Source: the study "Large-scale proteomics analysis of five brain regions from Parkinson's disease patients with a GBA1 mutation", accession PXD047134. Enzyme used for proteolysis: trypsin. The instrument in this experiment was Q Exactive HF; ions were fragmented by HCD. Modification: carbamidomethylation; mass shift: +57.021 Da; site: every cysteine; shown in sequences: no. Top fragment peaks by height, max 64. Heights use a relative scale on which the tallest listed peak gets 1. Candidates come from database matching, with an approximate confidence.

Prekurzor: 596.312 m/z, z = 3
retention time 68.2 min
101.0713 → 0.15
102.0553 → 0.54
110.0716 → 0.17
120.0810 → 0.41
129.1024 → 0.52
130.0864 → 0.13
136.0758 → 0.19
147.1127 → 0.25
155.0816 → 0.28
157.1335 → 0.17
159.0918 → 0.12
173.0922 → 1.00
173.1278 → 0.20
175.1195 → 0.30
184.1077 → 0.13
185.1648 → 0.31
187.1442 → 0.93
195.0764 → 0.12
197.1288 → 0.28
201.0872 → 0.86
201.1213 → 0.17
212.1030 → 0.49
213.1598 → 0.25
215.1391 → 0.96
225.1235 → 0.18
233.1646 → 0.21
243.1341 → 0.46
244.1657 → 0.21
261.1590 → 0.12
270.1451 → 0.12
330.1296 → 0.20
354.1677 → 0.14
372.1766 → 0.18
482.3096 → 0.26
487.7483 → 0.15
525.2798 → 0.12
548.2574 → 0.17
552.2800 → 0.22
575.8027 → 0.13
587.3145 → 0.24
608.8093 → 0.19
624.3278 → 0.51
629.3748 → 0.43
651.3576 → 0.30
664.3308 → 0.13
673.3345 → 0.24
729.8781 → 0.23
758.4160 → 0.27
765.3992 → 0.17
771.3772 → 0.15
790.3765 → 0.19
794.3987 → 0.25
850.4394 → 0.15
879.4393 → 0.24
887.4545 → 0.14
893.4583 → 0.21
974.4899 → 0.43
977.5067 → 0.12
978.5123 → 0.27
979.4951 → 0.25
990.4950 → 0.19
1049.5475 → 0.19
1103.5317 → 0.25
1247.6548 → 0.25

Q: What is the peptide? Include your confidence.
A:
1. TLNPNPTGVQNPHIER - 0.99

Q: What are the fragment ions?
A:
mz,ion
175.1195,y1 +R
651.3576,y5
765.3992,y6 +N
893.4583,y7 +Q
1049.5475,y9 +GV
525.2798,y9^2
575.8027,y10^2 +T
1247.6548,y11 +P
624.3278,y11^2
729.8781,y13^2 +PN
215.1391,b2 +TL
197.1288,b2-18
187.1442,a2
101.0713,imm Q
102.0553,imm E
110.0716,imm H

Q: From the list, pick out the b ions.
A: b2.

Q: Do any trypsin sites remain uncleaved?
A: No missed sites.

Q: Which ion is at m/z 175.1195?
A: What appears at m/z 175.1195 is y1, namely the last residue (R), charge 1+.